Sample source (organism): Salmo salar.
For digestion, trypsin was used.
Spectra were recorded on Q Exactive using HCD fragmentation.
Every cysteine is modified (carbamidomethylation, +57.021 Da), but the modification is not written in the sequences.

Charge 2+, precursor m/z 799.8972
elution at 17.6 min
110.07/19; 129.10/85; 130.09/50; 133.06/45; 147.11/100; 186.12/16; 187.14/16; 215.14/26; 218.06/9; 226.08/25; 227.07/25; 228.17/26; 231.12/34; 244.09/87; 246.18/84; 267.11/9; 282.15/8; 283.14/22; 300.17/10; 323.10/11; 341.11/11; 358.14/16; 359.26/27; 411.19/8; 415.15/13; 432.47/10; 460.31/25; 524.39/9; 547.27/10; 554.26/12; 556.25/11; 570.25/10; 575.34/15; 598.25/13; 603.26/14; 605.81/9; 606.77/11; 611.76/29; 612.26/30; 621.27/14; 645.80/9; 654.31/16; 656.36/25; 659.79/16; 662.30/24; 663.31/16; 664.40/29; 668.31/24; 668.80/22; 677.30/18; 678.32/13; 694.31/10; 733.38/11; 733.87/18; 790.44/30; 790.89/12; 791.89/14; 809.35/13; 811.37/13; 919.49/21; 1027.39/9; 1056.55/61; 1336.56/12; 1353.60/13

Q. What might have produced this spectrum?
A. DQNGKHEGCLTLVK - almost certain

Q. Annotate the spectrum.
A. 110.07 is imm. H, 129.10 is y1-H2O, 130.09 is y1-NH3, 147.11 is y1, 186.12 is int. GK, 187.14 is int. LT-CO, 215.14 is int. LT, 218.06 is int. GC, 226.08 is b2-H2O, 227.07 is b2-NH3, 228.17 is y2-H2O, 244.09 is b2, 246.18 is y2, 267.11 is int. HE, 300.17 is int. NGK, 341.11 is b3-NH3, 358.14 is b3, 359.26 is y3, 415.15 is b4, 460.31 is y4, 570.25 is b10^2, 611.76 is b11-H2O^2, 612.26 is b11-NH3^2, 662.30 is b6-H2O, 668.31 is b12-H2O^2, 668.80 is b12-NH3^2, 677.30 is b12^2, 733.38 is y13-H2O^2, 733.87 is y13-NH3^2, 790.44 is y7, 790.89 is parent-H2O^2, 809.35 is b7, 919.49 is y8, 1056.55 is y9

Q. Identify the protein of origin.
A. C-type lectin domain-containing protein (LOC106565579, A0A1S3LBJ3), residues 133 to 146.

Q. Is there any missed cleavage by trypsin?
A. Missed after K5; count 1.

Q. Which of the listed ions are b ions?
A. b2, b3, b4, b7, b10 and b12.

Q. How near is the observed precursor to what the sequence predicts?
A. The calculated m/z comes out at 799.9014, for an error of -5.2 ppm.